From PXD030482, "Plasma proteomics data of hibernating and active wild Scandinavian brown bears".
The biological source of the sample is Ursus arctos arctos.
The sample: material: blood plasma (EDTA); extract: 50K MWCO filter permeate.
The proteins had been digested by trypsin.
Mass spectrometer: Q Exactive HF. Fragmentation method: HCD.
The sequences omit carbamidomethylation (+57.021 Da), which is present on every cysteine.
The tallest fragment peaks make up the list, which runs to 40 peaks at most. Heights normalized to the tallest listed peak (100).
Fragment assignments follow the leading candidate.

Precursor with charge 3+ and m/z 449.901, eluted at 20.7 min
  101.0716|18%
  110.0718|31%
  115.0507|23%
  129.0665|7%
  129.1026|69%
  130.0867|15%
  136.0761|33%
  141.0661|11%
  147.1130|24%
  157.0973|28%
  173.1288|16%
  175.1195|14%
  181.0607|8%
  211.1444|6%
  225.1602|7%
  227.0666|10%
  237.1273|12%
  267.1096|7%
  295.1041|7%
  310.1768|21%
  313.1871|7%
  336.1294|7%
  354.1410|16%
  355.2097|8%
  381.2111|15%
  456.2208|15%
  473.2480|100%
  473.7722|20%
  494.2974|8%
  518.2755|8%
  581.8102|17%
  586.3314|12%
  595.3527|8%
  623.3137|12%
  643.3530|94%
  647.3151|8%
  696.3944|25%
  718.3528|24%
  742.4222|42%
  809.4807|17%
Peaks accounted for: 147.1130 [y1], 310.1768 [y2], 381.2111 [y3], 494.2974 [y4], 696.3944 [y6], 809.4807 [y7], 473.7722 [y8^2], 581.8102 [y10^2], 115.0507 [b2], 129.1026 [y1-H2O], 130.0867 [y1-NH3], 336.1294 [SEH-H2O internal], 354.1410 [SEH internal], 110.0718 [Imm-H], 136.0761 [Imm-Y]
Leading candidate: GGASEHITTLAYK, 0.99
Calculated monoisotopic mass: 1346.6830 Da | Bond coverage: 9 of 12 | Source protein: Complement component C8 beta chain (C8B, A0A384CRD2) | Observed mass: 1346.681 Da | Stretches of unproven order: S4-E5